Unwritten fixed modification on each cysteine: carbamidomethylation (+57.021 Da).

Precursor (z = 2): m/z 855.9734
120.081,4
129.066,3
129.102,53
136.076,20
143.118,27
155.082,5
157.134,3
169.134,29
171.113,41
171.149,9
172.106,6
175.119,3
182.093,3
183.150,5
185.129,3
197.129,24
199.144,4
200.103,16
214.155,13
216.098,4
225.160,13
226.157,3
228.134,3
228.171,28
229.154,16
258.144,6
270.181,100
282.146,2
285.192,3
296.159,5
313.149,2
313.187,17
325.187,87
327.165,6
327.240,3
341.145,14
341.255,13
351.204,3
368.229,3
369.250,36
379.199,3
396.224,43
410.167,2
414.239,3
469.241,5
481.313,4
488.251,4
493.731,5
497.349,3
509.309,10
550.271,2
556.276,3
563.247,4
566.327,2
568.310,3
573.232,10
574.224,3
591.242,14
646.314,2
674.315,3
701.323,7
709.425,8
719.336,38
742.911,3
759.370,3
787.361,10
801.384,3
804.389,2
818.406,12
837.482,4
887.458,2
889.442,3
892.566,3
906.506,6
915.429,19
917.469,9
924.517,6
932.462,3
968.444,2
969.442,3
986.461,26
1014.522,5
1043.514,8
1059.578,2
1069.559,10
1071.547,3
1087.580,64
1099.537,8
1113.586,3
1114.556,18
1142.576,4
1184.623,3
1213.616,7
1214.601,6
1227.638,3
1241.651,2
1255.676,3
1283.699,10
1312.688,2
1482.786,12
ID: AVVVKPN(deam)QSYPVQALP
Confidence in the match: fairly confident
Molecular formula: C79H127N19O23; Monoisotopic mass: 1709.9352 Da; Mass error: -1.7 ppm; Matched intensity: 53%; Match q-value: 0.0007; Source protein: Small secreted protein (BJF96_g6691, A0A2J8D9Z8); Taxon: Verticillium dahliae; Precursor neutral mass: 1709.932 Da; Order taken from the database: A1-V2, P6-N7, Q13-A14, L15-P16
Ion assignments: 229.15 (y2+) | 1214.60 (y11+) | 171.11 (b2+) | 270.18 (b3+) | 369.25 (b4+) | 497.35 (b5+) | 709.43 (b7+) | 837.48 (b8+) | 924.52 (b9+) | 1087.58 (b10+) | 1184.62 (b11+) | 1283.70 (b12+) | 1482.79 (b14+) | 1099.54 (y10-H2O+) | 906.51 (b9-H2O+) | 1069.56 (b10-H2O+) | 143.12 (a2+) | 341.26 (a4+) | 1059.58 (a10+) | 313.19 (internal QAL) | 325.19 (internal PVQ) | 327.24 (internal VVK) | 341.15 (internal PN(deam)Q) | 396.22 (internal PVQA) | 469.24 (internal KPN(deam)Q) | 488.25 (internal YPVQ) | 509.31 (internal PVQAL) | 591.24 (internal PN(deam)QSY) | 136.08 (immonium Y)

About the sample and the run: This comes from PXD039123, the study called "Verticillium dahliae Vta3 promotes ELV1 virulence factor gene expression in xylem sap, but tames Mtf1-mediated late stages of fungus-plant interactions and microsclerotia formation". The sample was sourced from Verticillium dahliae JR2. The study examines how the transcription factor Vta3 of the tomato wilt fungus Verticillium dahliae controls virulence genes and the regulator Mtf1. For proteomics, GFP-Trap pull-downs from the wild type, a free-GFP strain and a Vta3-GFP strain tested whether Mtf1 co-purifies with Vta3. Mycelium grown 5 days in potato dextrose medium; protein extraction, GFP-Trap agarose pull-down, chloroform-methanol extraction, trypsin digest with RapiGest, StageTip cleanup; nanoLC-MS/MS on Q Exactive HF (HCD), MaxQuant/Perseus label-free analysis. Experimental condition: strain: JR2; material: mycelium; medium: potato dextrose medium; time: 5 days growth; extract: GFP-Trap pull-down eluate. The digesting enzyme was trypsin. Instrument of acquisition: Q Exactive HF. Fragment peaks have been charge-reduced to 1+ wherever their charge could be determined.